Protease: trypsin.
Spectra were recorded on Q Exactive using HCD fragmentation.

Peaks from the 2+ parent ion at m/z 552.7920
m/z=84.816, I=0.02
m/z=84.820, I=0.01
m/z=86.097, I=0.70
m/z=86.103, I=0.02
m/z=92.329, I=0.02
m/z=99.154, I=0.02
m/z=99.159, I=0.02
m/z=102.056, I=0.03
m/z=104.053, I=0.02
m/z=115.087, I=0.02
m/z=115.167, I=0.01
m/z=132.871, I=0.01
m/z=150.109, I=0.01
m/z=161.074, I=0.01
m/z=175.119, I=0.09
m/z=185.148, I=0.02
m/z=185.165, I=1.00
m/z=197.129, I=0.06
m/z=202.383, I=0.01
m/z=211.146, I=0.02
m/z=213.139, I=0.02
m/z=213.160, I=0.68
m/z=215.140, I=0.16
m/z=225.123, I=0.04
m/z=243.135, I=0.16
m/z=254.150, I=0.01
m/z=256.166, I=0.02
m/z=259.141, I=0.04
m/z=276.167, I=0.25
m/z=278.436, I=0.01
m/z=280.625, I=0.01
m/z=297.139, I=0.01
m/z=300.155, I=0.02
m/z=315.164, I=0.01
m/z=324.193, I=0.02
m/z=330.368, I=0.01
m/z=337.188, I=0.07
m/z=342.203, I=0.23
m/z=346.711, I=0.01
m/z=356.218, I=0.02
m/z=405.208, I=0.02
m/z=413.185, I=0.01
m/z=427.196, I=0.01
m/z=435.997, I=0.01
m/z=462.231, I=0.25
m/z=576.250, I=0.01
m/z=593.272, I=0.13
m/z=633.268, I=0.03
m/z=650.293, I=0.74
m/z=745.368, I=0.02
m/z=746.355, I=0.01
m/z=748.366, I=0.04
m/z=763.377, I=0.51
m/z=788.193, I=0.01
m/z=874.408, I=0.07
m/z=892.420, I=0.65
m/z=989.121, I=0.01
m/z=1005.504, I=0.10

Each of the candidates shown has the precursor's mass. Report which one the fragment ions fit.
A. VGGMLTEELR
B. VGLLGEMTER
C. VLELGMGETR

Answer: C (VLELGMGETR).

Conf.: 0.99
Marked peaks: 185.17 [a2]; 650.29 [y6]; 86.10 [imm. L/I]; 213.16 [b2]; 892.42 [y8]; 763.38 [y7]; 276.17 [y2]; 462.23 [y4]; 342.20 [b3]; 243.14 [LE internal]; 215.14 [LE-CO internal]; 593.27 [y5]; 1005.50 [y9]; 175.12 [y1]; 874.41 [y8-H2O]; 259.14 [y2-NH3]; 225.12 [LE-H2O internal]; 633.27 [y6-NH3]; 102.06 [imm. E]; 104.05 [imm. M]; 324.19 [b3-H2O]; 405.21 [y3]; 356.22 [LEL internal]; 745.37 [y7-H2O]; 300.16 [ELG internal]; 746.36 [y7-NH3]; 576.25 [y5-NH3]; 297.14 [y5(2+)]